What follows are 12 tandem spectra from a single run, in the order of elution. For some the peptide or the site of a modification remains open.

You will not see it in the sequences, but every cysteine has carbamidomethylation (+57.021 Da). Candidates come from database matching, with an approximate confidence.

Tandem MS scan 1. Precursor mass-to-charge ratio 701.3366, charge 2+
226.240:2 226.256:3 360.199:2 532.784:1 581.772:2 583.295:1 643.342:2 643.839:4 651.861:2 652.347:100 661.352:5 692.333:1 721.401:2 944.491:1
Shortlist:
#1 [Gln->pyro-Glu]-QKPVERPGS[Phospho]GAGR: 0.90
Error: +1.8 ppm
Share of listed intensity explained: 86%
Bond coverage: 3 of 12
Neutral mass: 1400.659 Da
Fragment assignments: 360.20 is y4, 581.77 is y11(2+), 721.40 is b6, 583.30 is y7-H3PO4, 532.78 is y11-H3PO4(2+), 944.49 is b9-H3PO4, 652.35 is prec-H3PO4(2+), 692.33 is prec-H2O(2+)

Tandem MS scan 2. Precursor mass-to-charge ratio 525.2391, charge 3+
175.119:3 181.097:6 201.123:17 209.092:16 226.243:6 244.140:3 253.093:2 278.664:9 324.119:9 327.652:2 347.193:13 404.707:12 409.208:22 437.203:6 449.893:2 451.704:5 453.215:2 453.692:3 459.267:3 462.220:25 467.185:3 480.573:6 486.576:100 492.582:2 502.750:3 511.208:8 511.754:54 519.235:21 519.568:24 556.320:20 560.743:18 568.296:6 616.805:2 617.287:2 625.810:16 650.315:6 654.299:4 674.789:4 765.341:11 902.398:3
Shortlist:
#1 QPDIVDDHPSKS[Phospho]R: 0.75
#2 QPDIVDDHPS[Phospho]KSR: 0.25
The doubt is over which residue is modified.
Neutral mass: 1572.695 Da
Fragment assignments (best match): 175.12 is y1 +R, 654.30 is y5, 327.65 is y5(2+), 453.69 is y7(2+) +DH, 511.21 is y8(2+) +D, 560.74 is y9(2+) +V, 617.29 is y10(2+) +I, 674.79 is y11(2+) +D, 616.81 is b11(2+), 244.14 is y2-H3PO4, 459.27 is y4-H3PO4, 556.32 is y5-H3PO4, 278.66 is y5-H3PO4(2+), 347.19 is y6-H3PO4(2+), 404.71 is y7-H3PO4(2+), 462.22 is y8-H3PO4(2+), 511.75 is y9-H3PO4(2+), 568.30 is y10-H3PO4(2+), 625.81 is y11-H3PO4(2+), 209.09 is b2-NH3, 324.12 is b3-NH3, 437.20 is b4-NH3, 650.32 is b6-H2O, 765.34 is b7-H2O, 902.40 is b8-H2O, 451.70 is b8-H2O(2+), 492.58 is prec-H3PO4(3+), 519.24 is prec-H2O(3+), 519.57 is prec-NH3(3+), 253.09 is int. DH, 467.19 is int. VDDH

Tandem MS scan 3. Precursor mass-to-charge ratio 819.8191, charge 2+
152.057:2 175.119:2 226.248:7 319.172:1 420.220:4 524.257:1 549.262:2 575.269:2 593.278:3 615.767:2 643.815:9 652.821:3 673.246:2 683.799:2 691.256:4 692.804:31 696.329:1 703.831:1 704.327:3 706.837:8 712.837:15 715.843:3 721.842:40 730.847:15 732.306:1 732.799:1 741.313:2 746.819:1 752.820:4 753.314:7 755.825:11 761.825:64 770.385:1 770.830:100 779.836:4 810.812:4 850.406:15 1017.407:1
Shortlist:
#1 SS[Phospho]PGGRS[Phospho]PGFETGSR: 0.90
#2 S[Phospho]SPGGRS[Phospho]PGFETGSR: 0.05
The doubt is over which residue is modified.
Error: +0.0 ppm
Share of listed intensity explained: 47%
Bond coverage: 9 of 14
Neutral mass: 1637.624 Da
Fragment assignments (best match): 175.12 is y1 +R, 319.17 is y3 +GS, 420.22 is y4 +T, 549.26 is y5 +E, 696.33 is y6 +F, 850.41 is y8 +PG, 1017.41 is y9 +S[Phospho], 615.77 is y11(2+) +GR, 692.80 is y13(2+) +PG, 643.82 is y13-H3PO4(2+), 683.80 is y13-H2O(2+), 524.26 is b6-H3PO4, 691.26 is b7-H3PO4, 770.83 is prec-H3PO4(2+), 810.81 is prec-H2O(2+)

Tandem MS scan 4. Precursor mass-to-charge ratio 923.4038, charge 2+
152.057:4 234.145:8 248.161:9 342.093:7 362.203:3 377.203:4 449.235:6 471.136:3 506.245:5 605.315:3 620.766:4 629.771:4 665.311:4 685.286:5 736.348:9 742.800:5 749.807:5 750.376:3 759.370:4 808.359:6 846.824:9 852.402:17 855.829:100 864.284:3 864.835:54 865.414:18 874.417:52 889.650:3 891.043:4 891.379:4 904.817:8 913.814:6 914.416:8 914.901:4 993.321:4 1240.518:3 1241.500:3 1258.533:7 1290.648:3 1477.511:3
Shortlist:
#1 TEGTS[Phospho]GEKEEIVEETK: 0.50
#2 TEGT[Phospho]SGEKEEIVEETK: 0.40
The doubt is over which residue is modified.
Neutral mass: 1844.793 Da
Fragment assignments (best match): 248.16 is y2 +TK, 377.20 is y3 +E, 506.25 is y4 +E, 605.32 is y5 +V, 1290.65 is y11, 808.36 is y14(2+) +GTS[Phospho], 1241.50 is b11, 759.37 is y14-H3PO4(2+), 874.42 is prec-H3PO4(2+)

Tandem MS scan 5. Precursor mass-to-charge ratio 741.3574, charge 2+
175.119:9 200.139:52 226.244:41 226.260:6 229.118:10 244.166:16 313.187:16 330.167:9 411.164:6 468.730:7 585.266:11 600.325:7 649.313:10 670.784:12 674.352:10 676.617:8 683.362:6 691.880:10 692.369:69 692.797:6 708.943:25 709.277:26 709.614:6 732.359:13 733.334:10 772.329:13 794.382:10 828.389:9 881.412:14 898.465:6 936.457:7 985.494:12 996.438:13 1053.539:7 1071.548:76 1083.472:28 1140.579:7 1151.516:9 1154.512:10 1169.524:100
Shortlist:
#1 [Acetyl]-AAKPGAAT[Phospho]PTYSPK: 0.65
#2 [Acetyl]-AAKPGAATPTYS[Phospho]PK: 0.15
#3 [Acetyl]-AAKPGAATPT[Phospho]YSPK: 0.10
The doubt is over which residue is modified.
Protein: Exosome complex component RRP41-like (RRP41L, A2RVK7)
Protein's organism: Arabidopsis thaliana
Neutral mass: 1480.700 Da
Fragment assignments (best match): 244.17 is y2 +PK, 1169.52 is y11, 585.27 is y11(2+), 649.31 is y12(2+) +K, 313.19 is b3 +[Acetyl]-AAK, 1151.52 is b11, 674.35 is y6-H2O, 1071.55 is y11-H3PO4, 600.33 is y12-H3PO4(2+), 1053.54 is b11-H3PO4, 1140.58 is b12-H3PO4, 200.14 is int. AK

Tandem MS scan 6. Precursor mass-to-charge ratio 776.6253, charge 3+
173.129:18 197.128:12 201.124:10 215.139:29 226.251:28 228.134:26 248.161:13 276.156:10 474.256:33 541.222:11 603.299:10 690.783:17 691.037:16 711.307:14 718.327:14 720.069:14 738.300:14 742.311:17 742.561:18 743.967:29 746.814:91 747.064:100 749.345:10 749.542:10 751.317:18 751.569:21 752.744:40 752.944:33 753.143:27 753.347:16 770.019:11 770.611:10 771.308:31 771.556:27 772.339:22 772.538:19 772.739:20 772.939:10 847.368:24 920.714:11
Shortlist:
#1 LNLDRS[Phospho]S[Phospho]GDESM[Oxidation]EDEPETK: 0.65
#2 LNLDRS[Phospho]SGDES[Phospho]M[Oxidation]EDEPETK: 0.15
#3 LNLDRSS[Phospho]GDES[Phospho]M[Oxidation]EDEPETK: 0.10
The doubt is over which residue is modified.
Neutral mass: 2326.854 Da
Fragment assignments (best match): 248.16 is y2 +TK, 474.26 is y4 +PE, 603.30 is y5 +E, 718.33 is y6 +D, 847.37 is y7 +E, 541.22 is y9(2+) +SM[Oxidation], 228.13 is b2 +LN, 743.97 is prec-H3PO4(3+)

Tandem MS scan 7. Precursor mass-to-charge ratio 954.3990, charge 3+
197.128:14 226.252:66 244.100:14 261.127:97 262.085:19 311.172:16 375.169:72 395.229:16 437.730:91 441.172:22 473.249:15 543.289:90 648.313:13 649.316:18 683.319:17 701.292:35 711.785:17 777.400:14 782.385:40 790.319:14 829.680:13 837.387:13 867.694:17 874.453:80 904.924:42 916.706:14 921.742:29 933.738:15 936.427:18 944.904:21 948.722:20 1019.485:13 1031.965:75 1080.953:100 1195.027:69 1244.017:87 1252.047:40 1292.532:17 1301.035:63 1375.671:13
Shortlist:
#1 IM[Oxidation]NPNDPEYNS[Phospho]DSQSQAPPHPPSSR: 0.60
#2 IM[Oxidation]NPNDPEYNSDSQS[Phospho]QAPPHPPSSR: 0.20
#3 IM[Oxidation]NPNDPEYNSDS[Phospho]QSQAPPHPPSSR: 0.10
The doubt is over which residue is modified.
Neutral mass: 2860.175 Da
Fragment assignments (best match): 543.29 is y5, 777.40 is y7 +PH, 874.45 is y8 +P, 437.73 is y8(2+), 473.25 is y9(2+) +A, 1375.67 is y13, 1080.95 is y19(2+), 1244.02 is y22(2+) +PND, 829.68 is y22(3+), 1301.04 is y23(2+) +N, 867.69 is y23(3+), 916.71 is y24(3+) +M[Oxidation], 261.13 is b2 +IM[Oxidation], 375.17 is b3 +N, 701.29 is b6 +PND, 837.39 is y16-H3PO4(2+), 1031.97 is y19-H3PO4(2+), 1195.03 is y22-H3PO4(2+), 1252.05 is y23-H3PO4(2+), 1292.53 is y23-NH3(2+), 197.13 is b2-CH4SO, 311.17 is b3-CH4SO, 921.74 is prec-H3PO4(3+), 948.72 is prec-NH3(3+), 262.09 is int. M[Oxidation]N, 441.17 is int. NPND

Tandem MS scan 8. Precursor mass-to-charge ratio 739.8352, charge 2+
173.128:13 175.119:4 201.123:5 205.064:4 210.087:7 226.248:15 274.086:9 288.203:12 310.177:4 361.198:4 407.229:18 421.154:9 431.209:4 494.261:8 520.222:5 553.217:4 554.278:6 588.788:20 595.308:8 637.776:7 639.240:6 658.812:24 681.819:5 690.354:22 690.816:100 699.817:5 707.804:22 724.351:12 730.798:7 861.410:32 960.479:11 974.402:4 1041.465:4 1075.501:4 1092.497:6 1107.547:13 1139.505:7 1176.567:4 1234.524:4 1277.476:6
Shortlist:
#1 KIS[Phospho]GPLDYSGSM[Oxidation]K: 0.30
#2 KISGPLDYS[Phospho]GSM[Oxidation]K: 0.20
#3 KISGPLDYSGS[Phospho]M[Oxidation]K: 0.10
The doubt is over which residue is modified.
Neutral mass: 1477.656 Da
Fragment assignments (best match): 1041.47 is b9, 1139.51 is y11-H3PO4

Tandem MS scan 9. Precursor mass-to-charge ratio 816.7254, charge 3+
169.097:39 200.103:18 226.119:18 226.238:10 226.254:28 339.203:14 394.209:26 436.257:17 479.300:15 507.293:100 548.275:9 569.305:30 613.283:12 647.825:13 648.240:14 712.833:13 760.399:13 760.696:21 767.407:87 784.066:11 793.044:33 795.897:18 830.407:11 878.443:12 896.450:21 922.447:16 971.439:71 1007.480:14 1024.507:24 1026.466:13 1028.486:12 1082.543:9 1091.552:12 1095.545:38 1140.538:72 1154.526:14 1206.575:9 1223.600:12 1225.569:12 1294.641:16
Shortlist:
#1 APPQIPSS[Phospho]PAQAQAQEPTPTSHK: 0.98
Error: +2.5 ppm
Share of listed intensity explained: 91%
Bond coverage: 13 of 22
Neutral mass: 2447.154 Da
Fragment assignments: 569.31 is y5, 767.41 is y7 +PT, 896.45 is y8 +E, 1024.51 is y9 +Q, 1095.55 is y10 +A, 548.28 is y10(2+), 1223.60 is y11 +Q, 1294.64 is y12 +A, 647.83 is y12(2+), 795.90 is y15(2+) +PAQ, 971.44 is y18(2+) +PSS[Phospho], 1140.54 is y21(2+) +PQI, 760.70 is y21(3+), 793.04 is y22(3+) +P, 169.10 is b2 +AP, 394.21 is b4 +PQ, 507.29 is b5 +I, 1026.47 is b10, 1154.53 is b11 +Q, 1225.57 is b12 +A, 878.44 is y8-H2O, 1007.48 is y9-NH3, 1206.58 is y11-NH3, 830.41 is y16-H3PO4(2+), 922.45 is y18-H3PO4(2+), 1091.55 is y21-H3PO4(2+), 760.40 is b8-H3PO4, 479.30 is a5, 784.07 is prec-H3PO4(3+), 200.10 is int. AQ, 226.12 is int. PQ, 339.20 is int. PQI, 436.26 is int. PPQI, 648.24 is int. PSS[Phospho]PAQ

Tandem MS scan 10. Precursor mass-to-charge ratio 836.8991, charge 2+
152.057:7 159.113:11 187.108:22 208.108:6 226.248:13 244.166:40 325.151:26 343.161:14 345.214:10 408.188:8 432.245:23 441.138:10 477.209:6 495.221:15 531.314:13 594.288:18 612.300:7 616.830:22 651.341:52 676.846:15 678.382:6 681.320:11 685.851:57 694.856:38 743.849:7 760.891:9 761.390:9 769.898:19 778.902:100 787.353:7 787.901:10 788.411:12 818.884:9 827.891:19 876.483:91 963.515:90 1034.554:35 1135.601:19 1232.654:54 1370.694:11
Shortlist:
#1 VSSS[Phospho]PTASPTFVSTPK: 0.95
Error: +4.8 ppm
Share of listed intensity explained: 62%
Bond coverage: 11 of 15
Neutral mass: 1671.784 Da
Fragment assignments: 244.17 is y2 +PK, 345.21 is y3 +T, 432.25 is y4 +S, 531.31 is y5 +V, 678.38 is y6 +F, 876.48 is y8 +PT, 963.52 is y9 +S, 1034.55 is y10 +A, 1135.60 is y11 +T, 1232.65 is y12 +P, 616.83 is y12(2+), 743.85 is y14(2+) +SS[Phospho], 187.11 is b2 +VS, 441.14 is b4 +SS[Phospho], 651.34 is y13-H3PO4(2+), 694.86 is y14-H3PO4(2+), 343.16 is b4-H3PO4, 612.30 is b7-H3PO4, 159.11 is a2, 787.90 is prec-H3PO4(2+), 827.89 is prec-H2O(2+)

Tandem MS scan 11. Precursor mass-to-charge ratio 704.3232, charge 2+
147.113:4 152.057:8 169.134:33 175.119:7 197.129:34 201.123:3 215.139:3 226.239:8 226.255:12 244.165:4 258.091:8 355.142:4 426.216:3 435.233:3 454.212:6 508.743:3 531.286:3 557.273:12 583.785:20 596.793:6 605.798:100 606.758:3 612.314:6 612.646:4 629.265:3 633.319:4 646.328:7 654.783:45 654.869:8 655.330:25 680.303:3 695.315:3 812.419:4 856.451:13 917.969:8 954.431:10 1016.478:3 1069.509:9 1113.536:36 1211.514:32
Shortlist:
#1 VPPCPLDVSTS[Phospho]R: 0.40
#2 VPPCPLDVS[Phospho]TSR: 0.40
#3 VPPCPLDVST[Phospho]SR: 0.20
The doubt is over which residue is modified.
Neutral mass: 1406.632 Da
Fragment assignments (best match): 175.12 is y1 +R, 629.27 is y5, 954.43 is y8 +PLD, 1211.51 is y10 +PC, 654.78 is y11(2+) +P, 197.13 is b2 +VP, 454.21 is b4 +PC, 531.29 is y5-H3PO4, 856.45 is y8-H3PO4, 1016.48 is y9-H3PO4, 508.74 is y9-H3PO4(2+), 1113.54 is y10-H3PO4, 557.27 is y10-H3PO4(2+), 605.80 is y11-H3PO4(2+), 169.13 is a2, 426.22 is a4, 655.33 is prec-H3PO4(2+), 695.32 is prec-H2O(2+), 258.09 is int. PC, 355.14 is int. PPC, 680.30 is int. PPCPLD

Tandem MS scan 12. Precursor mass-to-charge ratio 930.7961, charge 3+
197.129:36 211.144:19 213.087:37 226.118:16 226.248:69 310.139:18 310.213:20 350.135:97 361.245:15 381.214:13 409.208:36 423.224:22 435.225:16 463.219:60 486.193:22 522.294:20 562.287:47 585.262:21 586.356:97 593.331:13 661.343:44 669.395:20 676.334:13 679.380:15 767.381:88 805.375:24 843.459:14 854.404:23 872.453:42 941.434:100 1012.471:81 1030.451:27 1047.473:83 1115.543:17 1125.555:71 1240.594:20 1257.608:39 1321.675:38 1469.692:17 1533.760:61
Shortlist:
#1 SDFIVNENQPLPDPVLASST[Phospho]PQTIK: 0.45
#2 SDFIVNENQPLPDPVLASS[Phospho]TPQTIK: 0.45
The doubt is over which residue is modified.
Neutral mass: 2789.366 Da
Fragment assignments (best match): 361.25 is y3 +TIK, 586.36 is y5 +PQ, 854.40 is y7 +ST[Phospho], 941.43 is y8 +S, 1012.47 is y9 +A, 1125.56 is y10 +L, 1321.68 is y12 +PV, 661.34 is y12(2+), 1533.76 is y14 +PD, 872.45 is y16(2+) +PL, 350.14 is b3 +SDF, 463.22 is b4 +I, 562.29 is b5 +V, 676.33 is b6 +N, 805.38 is b7 +E, 1047.47 is b9 +NQ, 1257.61 is b11 +PL, 1469.69 is b13 +PD, 669.40 is y6-H3PO4, 843.46 is y8-H3PO4, 1030.45 is b9-NH3, 1240.59 is b11-NH3, 435.23 is a4, 197.13 is int. PV, 211.14 is int. PL, 213.09 is int. PD, 226.12 is int. QP, 310.14 is int. PDP, 310.21 is int. PVL, 409.21 is int. PDPV, 423.22 is int. PLPD, 486.19 is int. NENQ, 522.29 is int. PDPVL, 593.33 is int. PDPVLA

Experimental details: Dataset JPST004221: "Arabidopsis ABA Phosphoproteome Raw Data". Sample organism: Arabidopsis thaliana. Sample details: strain: Col-0; genotype: wild type; material: shoot; treatment: abscisic acid (ABA); dose: 50 µM; time: 90 min; extract: phosphopeptide enrichment (HAMMOC). Proteins were proteolysed with trypsin. Fragmentation was carried out by HCD, with Q Exactive as the instrument.